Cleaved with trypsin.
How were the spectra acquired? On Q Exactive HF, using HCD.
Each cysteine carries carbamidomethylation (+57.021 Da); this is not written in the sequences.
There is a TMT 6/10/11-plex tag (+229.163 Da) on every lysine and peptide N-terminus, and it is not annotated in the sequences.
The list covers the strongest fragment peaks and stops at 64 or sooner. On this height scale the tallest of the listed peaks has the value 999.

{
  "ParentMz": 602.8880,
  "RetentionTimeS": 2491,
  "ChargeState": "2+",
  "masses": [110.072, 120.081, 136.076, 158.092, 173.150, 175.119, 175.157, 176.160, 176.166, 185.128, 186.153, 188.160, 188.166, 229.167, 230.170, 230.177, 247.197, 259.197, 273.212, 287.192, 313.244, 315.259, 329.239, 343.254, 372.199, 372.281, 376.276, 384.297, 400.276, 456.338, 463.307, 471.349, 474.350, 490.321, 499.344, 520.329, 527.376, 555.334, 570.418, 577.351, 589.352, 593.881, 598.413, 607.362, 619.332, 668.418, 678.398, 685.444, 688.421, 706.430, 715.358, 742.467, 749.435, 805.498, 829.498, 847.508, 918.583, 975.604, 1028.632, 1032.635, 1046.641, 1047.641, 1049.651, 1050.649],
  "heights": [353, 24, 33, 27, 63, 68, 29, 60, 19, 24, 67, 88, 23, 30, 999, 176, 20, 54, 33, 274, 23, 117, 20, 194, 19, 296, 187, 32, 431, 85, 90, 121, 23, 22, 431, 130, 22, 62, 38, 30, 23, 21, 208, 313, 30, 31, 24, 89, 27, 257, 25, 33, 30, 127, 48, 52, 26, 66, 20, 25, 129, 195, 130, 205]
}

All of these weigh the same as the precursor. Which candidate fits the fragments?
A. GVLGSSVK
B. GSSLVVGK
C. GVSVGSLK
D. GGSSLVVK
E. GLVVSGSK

E, GLVVSGSK. Matches among the b and y ions: 6 for A, 4 for B, 4 for C, 4 for D and 14 for E.

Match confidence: 99%
Peak labels:
230.170  intact tag
259.197  a1
287.192  b1
372.281  a2
376.276  y1
400.276  b2
463.307  y2
471.349  a3
499.344  b3
520.329  y3
570.418  a4
589.352  y4-H2O
593.881  precursor-H2O²⁺
598.413  b4
607.362  y4
685.444  b5
688.421  y5-H2O
706.430  y5
742.467  b6
805.498  y6
829.498  b7
918.583  y7